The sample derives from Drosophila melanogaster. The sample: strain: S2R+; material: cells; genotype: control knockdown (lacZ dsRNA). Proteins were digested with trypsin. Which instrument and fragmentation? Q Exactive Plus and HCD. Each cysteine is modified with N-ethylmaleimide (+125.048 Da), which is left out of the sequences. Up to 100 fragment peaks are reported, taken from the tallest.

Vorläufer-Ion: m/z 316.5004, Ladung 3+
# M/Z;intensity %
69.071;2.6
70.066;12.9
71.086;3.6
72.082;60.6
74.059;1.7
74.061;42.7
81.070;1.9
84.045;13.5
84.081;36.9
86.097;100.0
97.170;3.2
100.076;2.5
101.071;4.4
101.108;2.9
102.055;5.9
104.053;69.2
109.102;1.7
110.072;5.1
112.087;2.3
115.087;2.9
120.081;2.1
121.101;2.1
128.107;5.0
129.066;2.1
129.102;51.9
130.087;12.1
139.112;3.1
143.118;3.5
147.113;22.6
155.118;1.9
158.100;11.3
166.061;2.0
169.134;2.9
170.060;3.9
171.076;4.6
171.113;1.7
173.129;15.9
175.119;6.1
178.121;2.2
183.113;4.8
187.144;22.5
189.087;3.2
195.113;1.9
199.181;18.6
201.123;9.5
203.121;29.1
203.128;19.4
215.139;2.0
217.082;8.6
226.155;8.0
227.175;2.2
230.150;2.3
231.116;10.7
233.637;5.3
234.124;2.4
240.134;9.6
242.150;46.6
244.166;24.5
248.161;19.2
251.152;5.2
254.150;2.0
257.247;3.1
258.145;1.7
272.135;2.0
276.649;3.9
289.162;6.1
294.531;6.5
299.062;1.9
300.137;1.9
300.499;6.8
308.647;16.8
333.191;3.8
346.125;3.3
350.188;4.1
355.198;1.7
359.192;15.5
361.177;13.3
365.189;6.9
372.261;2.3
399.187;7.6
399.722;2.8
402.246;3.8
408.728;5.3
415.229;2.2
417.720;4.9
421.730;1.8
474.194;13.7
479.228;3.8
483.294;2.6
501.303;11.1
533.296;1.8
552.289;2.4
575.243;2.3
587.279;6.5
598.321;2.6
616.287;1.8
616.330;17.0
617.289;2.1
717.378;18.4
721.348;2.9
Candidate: MVTDEKPK
Conf.: secure
Mods: none
Chemical formula: C40H70N10O14S
Mass error: +0.0 ppm
Intensity explained: 59%
Backbone bonds with an ion: 7 of 7
Protein: 26S proteasome non-ATPase regulatory subunit 1 (Rpn2, Q9V3P6)
Position in protein: 893-900
Stretches of unproven order: none
Marked peaks: 104.053 -> M immonium | 72.082 -> V immonium | 129.102 -> y1-H2O | 242.150 -> y4-H2O++ | 74.061 -> y1++ | 84.081 -> K-NH3 immonium | 203.121 -> a2 | 244.166 -> y2 | 147.113 -> y1 | 717.378 -> y6 | 616.330 -> y5 | 173.129 -> VT-CO internal | 359.192 -> y6++ | 84.045 -> E-H2O immonium | 70.066 -> P immonium | 130.087 -> y1-NH3 | 501.303 -> y4 | 231.116 -> b2 | 240.134 -> EK-H2O internal | 201.123 -> VT internal | 217.082 -> TD internal | 226.155 -> y2-H2O | 102.055 -> E immonium | 408.728 -> y7++ | 251.152 -> y4++ | 183.113 -> VT-H2O internal | 350.188 -> y6-H2O++ | 346.125 -> TDE internal | 189.087 -> TD-CO internal | 101.108 -> K immonium | 399.722 -> y7-H2O++ | 598.321 -> y5-H2O | 483.294 -> y4-H2O | 372.261 -> y3 | 230.150 -> EK-CO internal | 178.121 -> y3-NH3++ | 258.145 -> EK internal | 355.198 -> EKP internal